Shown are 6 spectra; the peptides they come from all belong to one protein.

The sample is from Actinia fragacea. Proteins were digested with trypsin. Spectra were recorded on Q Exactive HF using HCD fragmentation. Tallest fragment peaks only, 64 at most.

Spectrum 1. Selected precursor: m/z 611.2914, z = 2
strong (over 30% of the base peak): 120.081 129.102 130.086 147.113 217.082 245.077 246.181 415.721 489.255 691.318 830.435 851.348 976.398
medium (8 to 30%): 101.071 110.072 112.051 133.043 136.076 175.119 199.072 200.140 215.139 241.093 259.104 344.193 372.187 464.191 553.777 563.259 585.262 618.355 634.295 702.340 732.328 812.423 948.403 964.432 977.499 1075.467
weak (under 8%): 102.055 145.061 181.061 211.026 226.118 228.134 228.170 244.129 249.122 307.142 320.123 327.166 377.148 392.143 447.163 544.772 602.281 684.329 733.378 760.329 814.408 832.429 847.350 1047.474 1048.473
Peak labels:
147.113 → y1
246.181 → y2
618.355 → y5
733.378 → y6
830.435 → y7
415.721 → y7^2+
977.499 → y8
489.255 → y8^2+
553.777 → y9^2+
245.077 → b2
392.143 → b3
760.329 → b6
847.350 → b7
976.398 → b8
1075.467 → b9
129.102 → y1-H2O
130.086 → y1-NH3
228.170 → y2-H2O
812.423 → y7-H2O
544.772 → y9-H2O^2+
217.082 → a2
732.328 → a6
948.403 → a8
1047.474 → a9
602.281 → prec-H2O^2+
585.262 → int(PDRSE)
684.329 → int(PDRSEV)
102.055 → imm(E)
120.081 → imm(F)
1048.473 → a9 13C
Candidate: DEFPDRSEVK (99%)

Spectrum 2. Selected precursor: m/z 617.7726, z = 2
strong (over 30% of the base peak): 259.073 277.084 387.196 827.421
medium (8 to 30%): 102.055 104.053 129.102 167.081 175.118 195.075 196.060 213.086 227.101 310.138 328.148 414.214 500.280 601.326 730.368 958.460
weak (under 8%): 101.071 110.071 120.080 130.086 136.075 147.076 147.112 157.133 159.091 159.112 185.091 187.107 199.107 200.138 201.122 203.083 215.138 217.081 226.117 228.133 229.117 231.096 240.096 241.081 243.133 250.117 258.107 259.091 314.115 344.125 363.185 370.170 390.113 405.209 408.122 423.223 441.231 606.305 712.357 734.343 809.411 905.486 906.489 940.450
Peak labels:
175.118 → y1
387.196 → y3
500.280 → y4
601.326 → y5
730.368 → y6
827.421 → y7
414.214 → y7^2+
958.460 → y8
277.084 → b2
408.122 → b3
370.170 → y3-NH3
712.357 → y6-H2O
809.411 → y7-H2O
405.209 → y7-H2O^2+
940.450 → y8-H2O
213.086 → b2-CH4SO
259.073 → b2-H2O
344.125 → b3-CH4SO
390.113 → b3-H2O
102.055 → a1
199.107 → int(PE-CO)
215.138 → int(TL)
227.101 → int(PE)
231.096 → int(ET)
310.138 → int(PET-H2O)
328.148 → int(PET)
441.231 → int(PETL)
104.053 → imm(M)
Candidate: EM(ox)MPETLPDR (99%)

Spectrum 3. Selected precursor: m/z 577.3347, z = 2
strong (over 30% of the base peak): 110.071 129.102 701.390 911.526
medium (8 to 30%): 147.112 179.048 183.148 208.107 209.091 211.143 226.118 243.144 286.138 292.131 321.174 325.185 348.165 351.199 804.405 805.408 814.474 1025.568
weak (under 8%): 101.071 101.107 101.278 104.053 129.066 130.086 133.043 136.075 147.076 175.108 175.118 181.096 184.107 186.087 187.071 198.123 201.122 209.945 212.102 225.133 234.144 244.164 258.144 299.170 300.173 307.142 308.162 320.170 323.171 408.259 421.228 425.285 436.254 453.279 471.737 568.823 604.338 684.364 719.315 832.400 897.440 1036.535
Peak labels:
175.118 → y1
604.338 → y6
701.390 → y7
351.199 → y7^2+
814.474 → y8
911.526 → y9
1025.568 → y10
243.144 → b2
453.279 → b4
684.364 → y7-NH3
225.133 → b2-H2O
226.118 → b2-NH3
323.171 → b3-NH3
436.254 → b4-NH3
101.107 → a1
425.285 → a4
568.823 → prec-NH3^2+
101.071 → int(AG-CO)
129.066 → int(AG)
183.148 → int(PL-CO)
184.107 → int(NP-CO)
211.143 → int(PL)
212.102 → int(NP)
325.185 → int(NPL)
Candidate: KNPLPSAGTLR (99%)

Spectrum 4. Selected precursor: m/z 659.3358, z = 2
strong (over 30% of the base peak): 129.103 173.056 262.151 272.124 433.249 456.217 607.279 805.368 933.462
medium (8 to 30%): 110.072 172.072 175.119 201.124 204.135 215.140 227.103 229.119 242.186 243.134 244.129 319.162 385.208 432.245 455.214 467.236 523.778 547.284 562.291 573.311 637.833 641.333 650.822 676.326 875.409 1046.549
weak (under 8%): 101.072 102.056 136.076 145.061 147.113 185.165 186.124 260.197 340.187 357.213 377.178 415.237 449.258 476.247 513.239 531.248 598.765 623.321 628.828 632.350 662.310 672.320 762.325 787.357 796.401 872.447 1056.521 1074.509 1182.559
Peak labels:
175.119 → y1
262.151 → y2
377.178 → y3
476.247 → y4
547.284 → y5
676.326 → y6
805.368 → y7
933.462 → y8
467.236 → y8^2+
1046.549 → y9
523.778 → y9^2+
573.311 → y10^2+
173.056 → b1
272.124 → b2
385.208 → b3
1056.521 → b9
787.357 → y7-H2O
145.061 → a1
244.129 → a2
357.213 → a3
650.822 → prec-NH3^2+
242.186 → int(IK)
102.056 → imm(E)
Candidate: (carb)-EVIKEEAVDSR (90%)

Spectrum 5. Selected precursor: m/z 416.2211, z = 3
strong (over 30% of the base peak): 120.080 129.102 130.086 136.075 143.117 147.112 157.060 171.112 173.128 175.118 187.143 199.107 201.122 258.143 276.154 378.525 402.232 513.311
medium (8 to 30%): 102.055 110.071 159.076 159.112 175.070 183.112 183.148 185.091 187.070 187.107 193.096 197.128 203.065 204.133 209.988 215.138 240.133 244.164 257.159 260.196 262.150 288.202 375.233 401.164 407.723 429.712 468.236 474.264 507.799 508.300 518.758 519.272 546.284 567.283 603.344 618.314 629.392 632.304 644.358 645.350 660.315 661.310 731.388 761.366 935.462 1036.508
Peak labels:
147.112 → y1
276.154 → y2
519.272 → y4
935.462 → y8
468.236 → y8^2+
1036.508 → y9
518.758 → y9^2+
567.283 → y10^2+
378.525 → y10^3+
129.102 → y1-H2O
130.086 → y1-NH3
258.143 → y2-H2O
183.148 → a2
102.055 → imm(E)
Candidate: LPTSDTIKDEK (99%)

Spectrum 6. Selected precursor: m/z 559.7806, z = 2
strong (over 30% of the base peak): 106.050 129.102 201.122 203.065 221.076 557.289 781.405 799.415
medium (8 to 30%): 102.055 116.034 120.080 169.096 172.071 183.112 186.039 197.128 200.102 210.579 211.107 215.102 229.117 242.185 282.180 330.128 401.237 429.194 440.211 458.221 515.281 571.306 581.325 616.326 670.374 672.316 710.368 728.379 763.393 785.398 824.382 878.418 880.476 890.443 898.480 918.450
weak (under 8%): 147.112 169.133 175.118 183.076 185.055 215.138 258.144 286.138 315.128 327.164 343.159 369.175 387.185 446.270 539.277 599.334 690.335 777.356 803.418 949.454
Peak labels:
106.050 → y1
221.076 → y2
777.356 → y7
890.443 → y8
229.117 → b2
599.334 → b5
728.379 → b6
799.415 → b7
898.480 → b8
203.065 → y2-H2O
211.107 → b2-H2O
581.325 → b5-H2O
710.368 → b6-H2O
781.405 → b7-H2O
880.476 → b8-H2O
102.055 → a1
201.122 → a2
215.102 → int(VD)
242.185 → int(IK)
258.144 → int(KE)
286.138 → int(AVD)
330.128 → int(EEA)
369.175 → int(KEE-H2O)
387.185 → int(KEE)
429.194 → int(EEAV)
458.221 → int(KEEA)
Candidate: EVIKEEAVDS (99%)

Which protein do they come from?
Microtubule-associated protein futsch-like (LOC116298974, A0A6P8ICI1, Actinia tenebrosa).

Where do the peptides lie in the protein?
DEFPDRSEVK (43-52), LPTSDTIKDEK (70-80), EVIKEEAVDS (151-160), EVIKEEAVDSR (151-161), KNPLPSAGTLR (256-266), EMMPETLPDR (268-277).

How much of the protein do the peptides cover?
They cover 15% of the protein, 53 of its 348 residues.